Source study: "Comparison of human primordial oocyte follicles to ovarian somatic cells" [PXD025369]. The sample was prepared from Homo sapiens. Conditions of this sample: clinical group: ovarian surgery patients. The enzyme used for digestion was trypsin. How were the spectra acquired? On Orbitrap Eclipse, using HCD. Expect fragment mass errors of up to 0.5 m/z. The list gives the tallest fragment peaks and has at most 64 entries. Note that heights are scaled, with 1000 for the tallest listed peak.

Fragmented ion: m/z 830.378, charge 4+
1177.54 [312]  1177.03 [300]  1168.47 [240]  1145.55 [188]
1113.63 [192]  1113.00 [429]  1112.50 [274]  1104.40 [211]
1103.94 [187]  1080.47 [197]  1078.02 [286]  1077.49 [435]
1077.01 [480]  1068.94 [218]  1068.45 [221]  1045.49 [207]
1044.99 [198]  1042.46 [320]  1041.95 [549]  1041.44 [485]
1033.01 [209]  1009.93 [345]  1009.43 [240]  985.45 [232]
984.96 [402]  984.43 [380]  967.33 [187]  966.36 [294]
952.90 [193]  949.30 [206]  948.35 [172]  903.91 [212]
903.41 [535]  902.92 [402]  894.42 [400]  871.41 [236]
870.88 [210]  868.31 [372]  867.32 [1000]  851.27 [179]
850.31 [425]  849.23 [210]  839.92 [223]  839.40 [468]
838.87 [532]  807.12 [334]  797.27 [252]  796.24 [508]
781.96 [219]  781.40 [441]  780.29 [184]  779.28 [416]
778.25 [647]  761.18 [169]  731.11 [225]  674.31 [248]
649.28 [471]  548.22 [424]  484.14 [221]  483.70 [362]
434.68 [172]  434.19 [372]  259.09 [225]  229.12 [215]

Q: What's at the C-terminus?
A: Lysine, K.

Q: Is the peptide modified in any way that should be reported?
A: Yes, namely oxidation on M2 and oxidation on M27.

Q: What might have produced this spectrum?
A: EM[+15.9949]EENFAVEAANYQDTIGRLQDEIQNM[+15.9949]K
Assignment confidence: almost certain, 99%

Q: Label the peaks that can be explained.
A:
| m/z | ion |
|---|---|
| 259.09 | b2-H2O |
| 649.28 | y5 |
| 674.31 | y11++ |
| 731.11 | y12++ |
| 778.25 | y6 |
| 779.28 | y6 iso1 |
| 781.40 | y13++ |
| 796.24 | b6 |
| 797.27 | b6 iso1 |
| 838.87 | y14++ |
| 849.23 | b7-H2O |
| 867.32 | b7 |
| 868.31 | b7 iso1 |
| 903.41 | y15++ |
| 948.35 | b8-H2O |
| 949.30 | b8-NH3 |
| 966.36 | b8 |
| 967.33 | b8 iso1 |
| 984.96 | y16++ |
| 1041.95 | y17++ |
| 1077.01 | y18++ |
| 1113.00 | y19++ |
| 1177.54 | y20++ |

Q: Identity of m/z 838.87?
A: m/z 838.87 is labelled y14++, which refers to the last 14 residues (DTIGRLQDEIQNMK), charge 2+.

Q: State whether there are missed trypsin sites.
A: Cleavage was missed after R19, for a total of 1.

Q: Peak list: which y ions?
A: y5, y6, y11, y12, y13, y14, y15, y16, y17, y18, y19 and y20.